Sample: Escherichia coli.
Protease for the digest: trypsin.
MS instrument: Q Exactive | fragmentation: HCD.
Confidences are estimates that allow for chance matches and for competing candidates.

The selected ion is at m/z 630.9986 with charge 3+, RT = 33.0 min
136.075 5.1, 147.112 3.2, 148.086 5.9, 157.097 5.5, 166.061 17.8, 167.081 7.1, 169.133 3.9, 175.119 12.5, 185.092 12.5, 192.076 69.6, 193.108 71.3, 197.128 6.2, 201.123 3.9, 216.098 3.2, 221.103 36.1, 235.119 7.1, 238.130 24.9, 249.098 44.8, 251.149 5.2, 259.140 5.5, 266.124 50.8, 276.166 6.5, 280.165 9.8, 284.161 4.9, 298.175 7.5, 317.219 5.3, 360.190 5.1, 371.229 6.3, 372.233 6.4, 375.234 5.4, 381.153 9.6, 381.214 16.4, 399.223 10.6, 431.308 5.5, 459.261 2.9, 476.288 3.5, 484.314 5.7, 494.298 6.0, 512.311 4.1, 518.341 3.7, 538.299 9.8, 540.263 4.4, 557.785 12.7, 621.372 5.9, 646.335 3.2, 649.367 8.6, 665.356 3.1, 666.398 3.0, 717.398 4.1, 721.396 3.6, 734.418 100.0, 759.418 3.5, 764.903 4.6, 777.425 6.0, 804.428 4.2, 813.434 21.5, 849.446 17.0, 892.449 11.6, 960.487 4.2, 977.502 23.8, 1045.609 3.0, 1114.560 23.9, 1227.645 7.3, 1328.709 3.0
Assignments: 136.075: imm. Y, 157.097: internal-PS-28, 167.081: internal-PS-18, 169.133: internal-PV-28, 175.119: y1, 185.092: internal-PS, 197.128: internal-PV, 201.123: internal-SL, 238.130: a2, 251.149: internal-LH, 259.140: y2-17, 266.124: b2, 276.166: y2, 280.165: internal-PSL-18, 298.175: internal-PSL, 360.190: internal-PVY, 375.234: y3, 381.153: internal-HQD, 399.223: internal-PSLT, 459.261: internal-PVYV, 538.299: y4, 557.785: y9(2+), 646.335: b6-18, 649.367: internal-PSLTLH, 717.398: y6-17, 721.396: y12(2+), 734.418: y6, 759.418: b7-18, 764.903: y13(2+), 777.425: b7, 804.428: y14-18(2+), 813.434: y14(2+), 849.446: y7, 977.502: y8, 1114.560: y9, 1227.645: y10
Putative IDs:
1. AH[Carbamidomethyl]PSLTLHQDPVYVTR (confidence 55%)
2. [Carbamidomethyl]-AHPSLTLHQDPVYVTR (confidence 15%)